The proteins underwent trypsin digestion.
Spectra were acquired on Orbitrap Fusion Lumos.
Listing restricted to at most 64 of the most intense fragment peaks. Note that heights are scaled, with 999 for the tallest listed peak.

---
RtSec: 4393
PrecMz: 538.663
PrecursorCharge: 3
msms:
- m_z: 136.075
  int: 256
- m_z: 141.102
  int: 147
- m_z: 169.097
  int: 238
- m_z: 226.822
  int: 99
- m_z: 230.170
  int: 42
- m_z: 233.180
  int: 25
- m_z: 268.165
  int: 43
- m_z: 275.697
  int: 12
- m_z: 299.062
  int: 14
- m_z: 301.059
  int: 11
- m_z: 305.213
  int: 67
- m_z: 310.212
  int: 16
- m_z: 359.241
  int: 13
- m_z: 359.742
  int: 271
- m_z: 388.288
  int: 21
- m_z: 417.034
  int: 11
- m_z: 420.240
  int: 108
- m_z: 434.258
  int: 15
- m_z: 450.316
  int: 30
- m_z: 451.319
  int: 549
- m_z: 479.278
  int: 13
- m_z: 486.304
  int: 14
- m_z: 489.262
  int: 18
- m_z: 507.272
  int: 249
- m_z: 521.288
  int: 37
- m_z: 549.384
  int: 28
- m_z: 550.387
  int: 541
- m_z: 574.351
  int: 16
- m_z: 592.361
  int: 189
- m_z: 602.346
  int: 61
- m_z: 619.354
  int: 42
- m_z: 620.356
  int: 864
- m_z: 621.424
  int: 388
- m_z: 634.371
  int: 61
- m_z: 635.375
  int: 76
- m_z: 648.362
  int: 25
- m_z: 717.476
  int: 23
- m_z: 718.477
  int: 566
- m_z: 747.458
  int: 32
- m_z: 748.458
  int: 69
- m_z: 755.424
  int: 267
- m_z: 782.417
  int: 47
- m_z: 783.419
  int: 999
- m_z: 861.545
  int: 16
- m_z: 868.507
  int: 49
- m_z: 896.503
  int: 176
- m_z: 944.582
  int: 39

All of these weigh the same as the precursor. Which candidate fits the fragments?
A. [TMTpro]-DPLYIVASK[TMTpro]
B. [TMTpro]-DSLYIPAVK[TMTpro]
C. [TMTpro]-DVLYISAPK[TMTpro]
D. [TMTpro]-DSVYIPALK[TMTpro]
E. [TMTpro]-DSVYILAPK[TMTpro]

[TMTpro]-DSLYIPAVK[TMTpro], candidate B.

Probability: 85%
Close rivals: [TMTpro]-DSIYIPAVK[TMTpro]	10%
Identified fragments, taking the likeliest candidate: b4 = 783.419 | b3 = 620.356 | y4 = 718.477 | y1 = 451.319 | y2 = 550.387 | y3 = 621.424 | y4²⁺ = 359.742 | a4 = 755.424 | immonium Y = 136.075 | b2 = 507.272 | int(PA) = 169.097 | a3 = 592.361 | b5 = 896.503 | int(PA-CO) = 141.102 | b1 = 420.240 | whole tag = 305.213 | b3-H2O = 602.346 | a5 = 868.507 | int(PAV) = 268.165 | b2-H2O = 489.262 | a2 = 479.278 | y2²⁺ = 275.697